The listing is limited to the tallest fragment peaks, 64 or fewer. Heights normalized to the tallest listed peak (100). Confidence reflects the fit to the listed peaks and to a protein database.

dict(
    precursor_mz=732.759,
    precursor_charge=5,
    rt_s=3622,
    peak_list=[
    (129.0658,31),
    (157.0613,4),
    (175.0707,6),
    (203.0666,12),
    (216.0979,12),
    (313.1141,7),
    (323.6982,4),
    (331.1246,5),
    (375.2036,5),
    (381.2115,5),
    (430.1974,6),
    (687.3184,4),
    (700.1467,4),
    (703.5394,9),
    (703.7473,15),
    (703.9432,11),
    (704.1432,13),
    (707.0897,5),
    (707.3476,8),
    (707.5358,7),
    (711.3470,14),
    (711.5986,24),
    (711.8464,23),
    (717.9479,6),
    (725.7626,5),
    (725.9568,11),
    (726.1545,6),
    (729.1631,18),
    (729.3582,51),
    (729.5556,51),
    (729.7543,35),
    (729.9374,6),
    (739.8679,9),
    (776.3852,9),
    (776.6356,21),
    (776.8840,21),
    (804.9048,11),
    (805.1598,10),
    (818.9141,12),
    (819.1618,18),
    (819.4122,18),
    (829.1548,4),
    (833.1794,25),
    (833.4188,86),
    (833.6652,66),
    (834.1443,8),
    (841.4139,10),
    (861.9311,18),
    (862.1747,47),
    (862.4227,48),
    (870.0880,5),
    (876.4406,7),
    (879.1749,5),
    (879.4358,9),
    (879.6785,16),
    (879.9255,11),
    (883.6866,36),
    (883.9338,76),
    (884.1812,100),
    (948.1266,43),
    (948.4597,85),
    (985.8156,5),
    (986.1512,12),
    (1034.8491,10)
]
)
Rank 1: GASDGGLFIPHSPNRFPGFDIETEELDDETLRK, very likely, 90%
Modified residues: none
Molecular formula: C161H243N43O55
Monoisotopic mass: 3658.7540 Da
Cleavages seen: 10 of 32
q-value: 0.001
Stretches of unproven order: G1-A2, G5-L7, P10-H11, S12-L26, E29-K33
What each peak is:
* 129.07 = b2
* 216.10 = b3
* 313.11 = b4-H2O
* 323.70 = y5²⁺
* 331.12 = b4
* 381.21 = y6²⁺
* 729.16 = prec-H2O⁵⁺
* 729.36 = prec-NH3⁵⁺
* 729.56 = prec-NH3⁵⁺ isotope
* 729.75 = prec-NH3⁵⁺ 2nd isotope
* 870.09 = y22³⁺
* 876.44 = y7
* 948.13 = y24³⁺
* 948.46 = y24³⁺ isotope
* 985.82 = y25³⁺
* 986.15 = y25³⁺ isotope
* 1034.85 = y26³⁺

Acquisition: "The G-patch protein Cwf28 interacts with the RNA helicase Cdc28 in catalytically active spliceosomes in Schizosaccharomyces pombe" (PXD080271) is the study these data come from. Species: Schizosaccharomyces pombe. The study asks which proteins associate with the essential fission yeast G-patch protein Cwf28, to place it within the spliceosome. Native Cwf28-containing complexes were isolated by tandem affinity purification from a TAP-tagged strain and identified by LC-MS/MS. Two biological replicates were each measured in technical duplicate, with no control pulldown. Sample conditions: strain: h- cwf28-TAP::KanMX4; genotype: Cwf28 C-terminally TAP-tagged; material: tandem affinity purification eluate from cells; treatment: bait: Cwf28-TAP; medium: YE + 5S, 32 °C; extract: tandem affinity purification, tryptic digest. The protein sample was treated with trypsin for digestion. Acquisition details: instrument LTQ Orbitrap Elite, fragmentation HCD.